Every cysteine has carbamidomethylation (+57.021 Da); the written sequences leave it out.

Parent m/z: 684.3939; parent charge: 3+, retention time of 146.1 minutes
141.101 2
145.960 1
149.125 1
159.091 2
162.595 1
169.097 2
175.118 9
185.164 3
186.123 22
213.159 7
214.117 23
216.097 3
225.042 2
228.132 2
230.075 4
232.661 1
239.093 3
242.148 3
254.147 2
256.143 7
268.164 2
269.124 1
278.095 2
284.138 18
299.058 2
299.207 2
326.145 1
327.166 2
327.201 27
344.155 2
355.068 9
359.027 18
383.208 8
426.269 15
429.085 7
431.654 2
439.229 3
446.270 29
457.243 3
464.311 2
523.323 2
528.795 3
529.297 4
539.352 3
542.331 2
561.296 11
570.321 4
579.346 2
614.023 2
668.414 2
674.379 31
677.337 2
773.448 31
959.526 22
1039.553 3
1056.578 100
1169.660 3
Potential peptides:
  NVLVLGATNIPWVLDSAIR - 0.99
Calculated mass: 2050.1575 Da | Precursor mass error: +1.1 ppm | Bonds covered: 12 of 18 | Protein match: Protein BUD31 homolog (MEDL_59786, A0A8S3UZL6) | Taxon: Mytilus edulis | Precursor neutral mass: 2050.160 Da
Peaks accounted for: 159.091 is immonium W; 175.118 is y1; 185.164 is internal VL-CO; 186.123 is a2; 213.159 is internal VL; 214.117 is b2; 216.097 is internal TN; 228.132 is internal NI; 242.148 is internal LGA; 256.143 is internal PW-CO; 284.138 is internal PW; 299.207 is a3; 327.201 is b3; 344.155 is internal GATN; 383.208 is internal PWV; 426.269 is b4; 446.270 is y4; 528.795 is y9^2; 539.352 is b5; 561.296 is y5; 579.346 is b6-NH3; 674.379 is y6; 773.448 is y7; 959.526 is y8; 1039.553 is y9-NH3; 1056.578 is y9; 1169.660 is y10

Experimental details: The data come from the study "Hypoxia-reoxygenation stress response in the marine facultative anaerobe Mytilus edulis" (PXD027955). This sample is of Mytilus edulis origin. Proteolysis: trypsin. Note that the instrument was Q Exactive.